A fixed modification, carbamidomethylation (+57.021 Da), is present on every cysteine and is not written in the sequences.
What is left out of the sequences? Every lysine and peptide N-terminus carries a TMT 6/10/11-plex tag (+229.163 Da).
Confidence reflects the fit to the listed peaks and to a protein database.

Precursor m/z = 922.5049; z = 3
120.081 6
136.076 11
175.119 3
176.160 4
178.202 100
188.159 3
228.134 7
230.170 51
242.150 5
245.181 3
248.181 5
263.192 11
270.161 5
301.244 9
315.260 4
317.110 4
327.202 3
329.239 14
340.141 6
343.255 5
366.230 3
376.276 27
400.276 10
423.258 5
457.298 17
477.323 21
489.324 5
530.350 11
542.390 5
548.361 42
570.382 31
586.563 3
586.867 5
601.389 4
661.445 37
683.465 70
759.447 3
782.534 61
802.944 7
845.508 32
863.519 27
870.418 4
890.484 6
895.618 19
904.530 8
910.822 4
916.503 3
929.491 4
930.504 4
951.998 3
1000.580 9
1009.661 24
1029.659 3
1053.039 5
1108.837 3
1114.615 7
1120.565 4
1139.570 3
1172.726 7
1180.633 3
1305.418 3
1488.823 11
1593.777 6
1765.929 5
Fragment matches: 376.276 y1; 477.323 y2; 548.361 y3; 661.445 y4; 863.519 y5; 1000.580 y6; 1114.615 y7; 1593.777 y11; 329.239 b1; 400.276 b2; 457.298 b3; 570.382 b4; 683.465 b5; 782.534 b6; 895.618 b7; 1009.661 b8; 1172.726 b9; 1488.823 b12; 1765.929 b14; 951.998 b15++; 1053.039 b16++; 530.350 y3-H2O; 845.508 y5-H2O; 423.258 y5-H2O++; 870.418 y12-NH3++; 301.244 a1; 542.390 a4; 916.503 p-H2O+++; 228.134 int LN; 242.150 int AGL; 317.110 int SND; 327.202 int VLN; 340.141 int HW[Oxidation]; 136.076 imm. Y; 230.170 tag ion
Hits:
1) VAGLLVLNYSNDYNHW[Oxidation]LATK (confidence 90%)
Monoisotopic mass: 2764.4954 Da | Precursor mass error: -0.9 ppm | Bonds covered: 17 of 19 | Organism: Mus musculus | Precursor neutral mass: 2764.493 Da | Order taken from the database: S10-D12

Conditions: Source species: Mus musculus. Conditions of this sample: run type: fraction series; material: liver; genotype: Hlcs floxed; time: 24 h fasted; tmt mix: eGFP-injected control and iCre-injected Hlcs liver knockout; fraction: 24. The peptides result from digestion with trypsin. Spectra were recorded on Orbitrap Fusion Lumos using HCD fragmentation.